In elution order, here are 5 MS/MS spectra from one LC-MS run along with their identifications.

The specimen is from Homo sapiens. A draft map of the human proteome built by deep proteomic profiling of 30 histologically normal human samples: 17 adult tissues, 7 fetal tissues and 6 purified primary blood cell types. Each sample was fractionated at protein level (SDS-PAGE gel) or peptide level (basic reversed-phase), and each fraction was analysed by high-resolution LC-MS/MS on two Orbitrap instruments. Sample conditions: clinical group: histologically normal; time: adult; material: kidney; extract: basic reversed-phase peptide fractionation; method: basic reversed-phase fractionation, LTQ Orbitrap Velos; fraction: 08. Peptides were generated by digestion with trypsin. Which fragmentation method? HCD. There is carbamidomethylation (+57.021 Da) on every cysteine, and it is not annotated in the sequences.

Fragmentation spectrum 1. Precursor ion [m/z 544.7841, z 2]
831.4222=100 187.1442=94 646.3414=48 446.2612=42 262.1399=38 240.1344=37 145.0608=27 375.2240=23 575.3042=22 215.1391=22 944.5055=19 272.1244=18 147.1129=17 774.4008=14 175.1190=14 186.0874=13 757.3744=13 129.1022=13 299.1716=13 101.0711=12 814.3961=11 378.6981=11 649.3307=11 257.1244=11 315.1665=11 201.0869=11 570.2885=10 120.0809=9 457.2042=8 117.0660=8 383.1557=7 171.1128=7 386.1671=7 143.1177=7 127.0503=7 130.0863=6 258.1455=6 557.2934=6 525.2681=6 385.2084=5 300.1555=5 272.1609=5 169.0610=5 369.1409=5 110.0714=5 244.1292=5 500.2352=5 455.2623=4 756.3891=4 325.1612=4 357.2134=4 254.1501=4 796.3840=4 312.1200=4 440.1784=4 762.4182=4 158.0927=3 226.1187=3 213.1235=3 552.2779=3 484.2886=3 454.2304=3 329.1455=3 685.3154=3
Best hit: [Carbamyl]-TLGQAEALDK (99%)
Precursor mass error: +2.5 ppm; Bond coverage: 9 of 9
Identified fragments:
| m/z | ion |
|---|---|
| 101.0711 | Q immonium |
| 117.0660 | a1 |
| 129.1022 | y1-H2O |
| 130.0863 | y1-NH3 |
| 143.1177 | internal LG-CO |
| 145.0608 | b1 |
| 147.1129 | y1 |
| 158.0927 | internal GQ-CO |
| 171.1128 | internal LG |
| 186.0874 | internal GQ |
| 201.0869 | internal AE |
| 240.1344 | b2-H2O |
| 244.1292 | y2-H2O |
| 257.1244 | internal GQA |
| 258.1455 | b2 |
| 262.1399 | y2 |
| 272.1244 | internal AEA |
| 299.1716 | internal LGQ |
| 300.1555 | internal ALD |
| 315.1665 | b3 |
| 329.1455 | internal QAE |
| 357.2134 | y3-H2O |
| 375.2240 | y3 |
| 378.6981 | y7-H2O^2+ |
| 385.2084 | internal AEAL |
| 386.1671 | internal GQAE |
| 446.2612 | y4 |
| 557.2934 | y5-H2O |
| 575.3042 | y5 |
| 646.3414 | y6 |
| 756.3891 | y7-H2O |
| 757.3744 | y7-NH3 |
| 774.4008 | y7 |
| 814.3961 | y8-NH3 |
| 831.4222 | y8 |
| 944.5055 | y9 |

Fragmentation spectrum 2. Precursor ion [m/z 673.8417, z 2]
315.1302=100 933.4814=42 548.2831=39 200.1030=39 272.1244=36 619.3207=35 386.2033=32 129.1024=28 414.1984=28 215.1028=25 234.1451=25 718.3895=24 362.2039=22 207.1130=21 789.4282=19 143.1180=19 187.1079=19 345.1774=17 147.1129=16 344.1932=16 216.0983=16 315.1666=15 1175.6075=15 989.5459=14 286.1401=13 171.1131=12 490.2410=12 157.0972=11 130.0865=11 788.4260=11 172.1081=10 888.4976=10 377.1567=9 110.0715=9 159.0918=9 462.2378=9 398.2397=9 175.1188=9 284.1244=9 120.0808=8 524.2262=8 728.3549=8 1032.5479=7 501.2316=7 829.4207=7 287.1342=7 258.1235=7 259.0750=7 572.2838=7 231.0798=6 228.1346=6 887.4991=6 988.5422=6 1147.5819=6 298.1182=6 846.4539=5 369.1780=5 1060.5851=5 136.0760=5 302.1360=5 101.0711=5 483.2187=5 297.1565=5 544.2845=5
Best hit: [Carbamyl]-GVDVSQVAWQSK (99%)
Precursor mass error: +4.6 ppm; Bond coverage: 10 of 11
Identified fragments:
| m/z | ion |
|---|---|
| 101.0711 | Q immonium |
| 129.1024 | y1-H2O |
| 130.0865 | y1-NH3 |
| 143.1180 | internal VA-CO |
| 147.1129 | y1 |
| 159.0918 | W immonium |
| 171.1131 | internal VA |
| 172.1081 | a2 |
| 187.1079 | internal VS |
| 200.1030 | b2 |
| 215.1028 | internal VD |
| 216.0983 | internal SQ |
| 228.1346 | internal QV |
| 234.1451 | y2 |
| 258.1235 | internal AW |
| 284.1244 | internal DVS-H2O |
| 287.1342 | a3 |
| 297.1565 | internal VSQ-H2O |
| 302.1360 | internal DVS |
| 315.1302 | b3 |
| 315.1666 | internal VSQ |
| 344.1932 | y3-H2O |
| 345.1774 | y3-NH3 |
| 362.2039 | y3 |
| 386.2033 | a4 |
| 414.1984 | b4 |
| 483.2187 | b5-H2O |
| 501.2316 | b5 |
| 548.2831 | y4 |
| 619.3207 | y5 |
| 718.3895 | y6 |
| 728.3549 | b7 |
| 829.4207 | y7-NH3 |
| 846.4539 | y7 |
| 933.4814 | y8 |
| 1032.5479 | y9 |
| 1147.5819 | y10 |

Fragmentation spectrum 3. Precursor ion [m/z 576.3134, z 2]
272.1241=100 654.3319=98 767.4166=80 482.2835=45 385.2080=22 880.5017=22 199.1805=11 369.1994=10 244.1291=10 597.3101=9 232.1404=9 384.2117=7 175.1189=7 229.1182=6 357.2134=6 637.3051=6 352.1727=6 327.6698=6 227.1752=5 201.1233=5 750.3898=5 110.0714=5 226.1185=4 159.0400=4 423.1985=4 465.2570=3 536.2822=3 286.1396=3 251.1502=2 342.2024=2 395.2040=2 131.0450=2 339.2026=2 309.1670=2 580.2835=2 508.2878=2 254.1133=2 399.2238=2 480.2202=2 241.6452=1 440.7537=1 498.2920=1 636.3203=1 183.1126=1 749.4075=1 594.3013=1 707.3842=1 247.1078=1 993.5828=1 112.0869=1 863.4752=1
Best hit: [Carbamyl]-DLLIGDIHGR (99%)
Precursor mass error: +2.4 ppm; Bond coverage: 9 of 9
Identified fragments:
| m/z | ion |
|---|---|
| 110.0714 | H immonium |
| 112.0869 | R-NH3 immonium |
| 131.0450 | a1 |
| 159.0400 | b1 |
| 175.1189 | y1 |
| 199.1805 | internal LL-CO |
| 201.1233 | internal DI-CO |
| 227.1752 | internal LL |
| 229.1182 | internal DI |
| 232.1404 | y2 |
| 244.1291 | a2 |
| 251.1502 | internal IH |
| 254.1133 | b2-H2O |
| 272.1241 | b2 |
| 286.1396 | internal IGD |
| 327.6698 | y6^2+ |
| 352.1727 | y3-NH3 |
| 357.2134 | a3 |
| 369.1994 | y3 |
| 384.2117 | y7^2+ |
| 385.2080 | b3 |
| 399.2238 | internal LIGD |
| 423.1985 | internal GDIH |
| 440.7537 | y8^2+ |
| 465.2570 | y4-NH3 |
| 482.2835 | y4 |
| 498.2920 | b4 |
| 580.2835 | y5-NH3 |
| 597.3101 | y5 |
| 636.3203 | y6-H2O |
| 637.3051 | y6-NH3 |
| 654.3319 | y6 |
| 749.4075 | y7-H2O |
| 750.3898 | y7-NH3 |
| 767.4166 | y7 |
| 863.4752 | y8-NH3 |
| 880.5017 | y8 |
| 993.5828 | y9 |

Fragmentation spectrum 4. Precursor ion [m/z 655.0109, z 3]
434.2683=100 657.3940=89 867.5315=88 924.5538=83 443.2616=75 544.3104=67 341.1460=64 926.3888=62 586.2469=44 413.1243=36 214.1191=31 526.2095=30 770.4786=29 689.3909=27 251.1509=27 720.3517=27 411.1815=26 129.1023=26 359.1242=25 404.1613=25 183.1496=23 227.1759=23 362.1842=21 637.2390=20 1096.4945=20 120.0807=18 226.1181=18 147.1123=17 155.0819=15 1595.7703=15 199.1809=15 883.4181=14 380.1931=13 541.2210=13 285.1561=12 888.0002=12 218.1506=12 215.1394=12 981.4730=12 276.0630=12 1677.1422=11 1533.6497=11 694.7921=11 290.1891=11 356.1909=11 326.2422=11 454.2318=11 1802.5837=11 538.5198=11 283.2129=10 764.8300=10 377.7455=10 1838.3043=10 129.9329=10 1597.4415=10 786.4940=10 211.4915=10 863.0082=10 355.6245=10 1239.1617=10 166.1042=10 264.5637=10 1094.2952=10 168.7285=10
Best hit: VNAGDQ[Deamidated]PGADLGPLITPQAK (99%)
Precursor mass error: +2.6 ppm; Bond coverage: 12 of 19
Identified fragments:
| m/z | ion |
|---|---|
| 129.1023 | y1-H2O |
| 147.1123 | y1 |
| 155.0819 | internal PG |
| 199.1809 | internal LI-CO |
| 214.1191 | b2 |
| 215.1394 | internal IT |
| 218.1506 | y2 |
| 226.1181 | internal PQ |
| 227.1759 | internal LI |
| 285.1561 | b3 |
| 341.1460 | internal PGAD |
| 434.2683 | y8^2+ |
| 443.2616 | y4 |
| 454.2318 | internal PGADL |
| 544.3104 | y5 |
| 586.2469 | b6 |
| 657.3940 | y6 |
| 689.3909 | y14^2+ |
| 770.4786 | y7 |
| 867.5315 | y8 |
| 924.5538 | y9 |
| 926.3888 | b10 |
| 1096.4945 | b12 |

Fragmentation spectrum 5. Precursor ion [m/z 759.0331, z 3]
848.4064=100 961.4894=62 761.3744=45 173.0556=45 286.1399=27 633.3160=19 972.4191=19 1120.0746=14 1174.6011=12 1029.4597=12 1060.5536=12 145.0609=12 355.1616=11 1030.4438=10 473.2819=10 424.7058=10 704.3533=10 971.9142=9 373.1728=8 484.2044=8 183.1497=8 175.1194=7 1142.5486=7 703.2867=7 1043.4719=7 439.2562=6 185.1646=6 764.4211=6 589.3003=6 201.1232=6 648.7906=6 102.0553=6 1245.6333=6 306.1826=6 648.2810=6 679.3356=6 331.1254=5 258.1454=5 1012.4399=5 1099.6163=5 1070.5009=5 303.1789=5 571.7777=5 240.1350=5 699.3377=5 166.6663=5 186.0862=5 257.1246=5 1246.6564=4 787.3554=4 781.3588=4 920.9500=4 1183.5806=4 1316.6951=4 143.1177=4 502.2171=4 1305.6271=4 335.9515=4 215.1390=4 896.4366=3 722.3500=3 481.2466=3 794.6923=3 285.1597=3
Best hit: [Carbamyl]-ELSENSQQAANVLSGACGLQR (99%)
Precursor mass error: +5.1 ppm; Bond coverage: 16 of 20
Identified fragments:
| m/z | ion |
|---|---|
| 102.0553 | E immonium |
| 145.0609 | a1 |
| 173.0556 | b1 |
| 175.1194 | y1 |
| 186.0862 | internal AN |
| 201.1232 | internal LS |
| 257.1246 | internal QQ |
| 258.1454 | a2 |
| 286.1399 | b2 |
| 303.1789 | y2 |
| 331.1254 | internal SEN |
| 355.1616 | b3-H2O |
| 373.1728 | b3 |
| 424.7058 | y8^2+ |
| 473.2819 | y4 |
| 481.2466 | y9^2+ |
| 484.2044 | b4-H2O |
| 502.2171 | b4 |
| 633.3160 | y5 |
| 703.2867 | b6 |
| 704.3533 | y6 |
| 761.3744 | y7 |
| 848.4064 | y8 |
| 961.4894 | y9 |
| 1012.4399 | b9-H2O |
| 1030.4438 | b9 |
| 1060.5536 | y10 |
| 1174.6011 | y11 |
| 1245.6333 | y12 |